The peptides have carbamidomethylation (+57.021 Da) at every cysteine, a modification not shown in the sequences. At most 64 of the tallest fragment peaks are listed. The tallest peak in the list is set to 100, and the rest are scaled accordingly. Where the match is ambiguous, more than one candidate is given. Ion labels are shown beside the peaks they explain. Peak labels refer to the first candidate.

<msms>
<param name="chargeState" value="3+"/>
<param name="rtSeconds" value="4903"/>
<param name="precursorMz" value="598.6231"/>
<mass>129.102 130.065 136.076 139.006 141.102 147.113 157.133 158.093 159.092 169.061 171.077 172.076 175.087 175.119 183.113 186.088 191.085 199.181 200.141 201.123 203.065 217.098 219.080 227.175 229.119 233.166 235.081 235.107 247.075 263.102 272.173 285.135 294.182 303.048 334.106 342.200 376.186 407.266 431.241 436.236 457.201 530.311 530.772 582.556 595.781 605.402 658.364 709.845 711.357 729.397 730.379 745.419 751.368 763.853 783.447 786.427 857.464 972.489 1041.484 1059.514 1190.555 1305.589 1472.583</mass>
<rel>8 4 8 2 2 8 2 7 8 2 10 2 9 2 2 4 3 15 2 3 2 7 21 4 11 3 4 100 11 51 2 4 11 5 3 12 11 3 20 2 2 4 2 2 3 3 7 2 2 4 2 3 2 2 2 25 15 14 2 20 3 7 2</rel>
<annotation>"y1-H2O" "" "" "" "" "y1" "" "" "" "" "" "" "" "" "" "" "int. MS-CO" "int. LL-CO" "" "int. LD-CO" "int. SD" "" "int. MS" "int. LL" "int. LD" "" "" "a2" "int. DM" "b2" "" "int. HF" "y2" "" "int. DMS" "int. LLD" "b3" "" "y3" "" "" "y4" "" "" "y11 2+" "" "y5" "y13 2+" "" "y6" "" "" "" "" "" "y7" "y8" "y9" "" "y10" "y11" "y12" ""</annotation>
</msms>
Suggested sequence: DFLLDMSDAGAQVHFK - almost certain
PTMs: none
Calculated monoisotopic mass: 1792.8454 Da
Error: +1.1 ppm
Explained intensity: 77%

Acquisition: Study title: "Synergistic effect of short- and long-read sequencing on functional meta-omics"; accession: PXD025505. The study compares short-read, long-read and hybrid metagenomic assemblies for gene and protein prediction. For one human fecal sample from a healthy volunteer, metatranscriptomic and metaproteomic data were used to check the metagenome-based protein predictions. The single metaproteomic run is searched against the predicted protein databases. Recorded for this sample: organism: human gut metagenome; material: feces; clinical group: healthy; extract: protein fraction from sequential DNA/RNA/protein extraction, in-gel tryptic digest. Proteolytic enzyme: trypsin. MS/MS acquired on Q Exactive HF.